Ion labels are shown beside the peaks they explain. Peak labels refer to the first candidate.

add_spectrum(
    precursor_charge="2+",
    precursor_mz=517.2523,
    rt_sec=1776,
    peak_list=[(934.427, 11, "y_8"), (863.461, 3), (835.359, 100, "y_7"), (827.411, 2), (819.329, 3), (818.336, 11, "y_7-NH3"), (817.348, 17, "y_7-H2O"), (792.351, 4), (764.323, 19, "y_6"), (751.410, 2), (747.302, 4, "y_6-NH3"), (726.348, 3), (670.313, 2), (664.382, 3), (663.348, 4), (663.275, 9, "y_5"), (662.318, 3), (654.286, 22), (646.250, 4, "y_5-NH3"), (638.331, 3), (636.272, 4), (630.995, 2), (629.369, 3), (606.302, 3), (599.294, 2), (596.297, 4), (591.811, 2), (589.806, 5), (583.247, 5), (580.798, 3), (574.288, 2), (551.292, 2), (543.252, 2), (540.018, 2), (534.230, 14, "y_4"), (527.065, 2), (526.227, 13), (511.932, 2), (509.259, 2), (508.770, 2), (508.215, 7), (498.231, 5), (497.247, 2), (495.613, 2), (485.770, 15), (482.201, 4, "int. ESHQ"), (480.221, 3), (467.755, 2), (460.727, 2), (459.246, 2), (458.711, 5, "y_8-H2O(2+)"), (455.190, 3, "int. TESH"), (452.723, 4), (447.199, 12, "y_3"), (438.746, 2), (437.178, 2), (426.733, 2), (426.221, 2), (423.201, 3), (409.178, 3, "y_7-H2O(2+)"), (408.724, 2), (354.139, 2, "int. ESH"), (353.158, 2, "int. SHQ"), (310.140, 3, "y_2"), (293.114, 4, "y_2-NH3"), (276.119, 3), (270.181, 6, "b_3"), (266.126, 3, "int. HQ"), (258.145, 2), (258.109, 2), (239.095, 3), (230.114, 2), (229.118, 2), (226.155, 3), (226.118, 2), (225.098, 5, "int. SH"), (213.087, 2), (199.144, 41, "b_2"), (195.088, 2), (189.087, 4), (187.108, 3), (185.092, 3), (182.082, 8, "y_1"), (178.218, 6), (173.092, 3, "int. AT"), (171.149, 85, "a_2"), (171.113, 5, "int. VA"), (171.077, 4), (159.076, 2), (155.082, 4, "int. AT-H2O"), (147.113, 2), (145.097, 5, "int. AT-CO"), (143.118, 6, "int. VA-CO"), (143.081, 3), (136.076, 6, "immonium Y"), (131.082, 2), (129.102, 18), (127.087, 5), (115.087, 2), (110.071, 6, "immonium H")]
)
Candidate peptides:
1. VVATESHQY 0.99
PTMs: none | Precursor mass error: +2.3 ppm | Explained intensity: 62% | Residues the ladder does not order: none

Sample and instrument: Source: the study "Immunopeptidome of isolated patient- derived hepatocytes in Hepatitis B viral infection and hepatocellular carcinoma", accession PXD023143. Organism(s): Homo sapiens. Sample details: extract: HLA-I bound peptides (immunoprecipitation). The peptides were not produced by a protease digestion step. The measurements used Orbitrap Fusion Lumos as the mass spectrometer and HCD for fragmentation.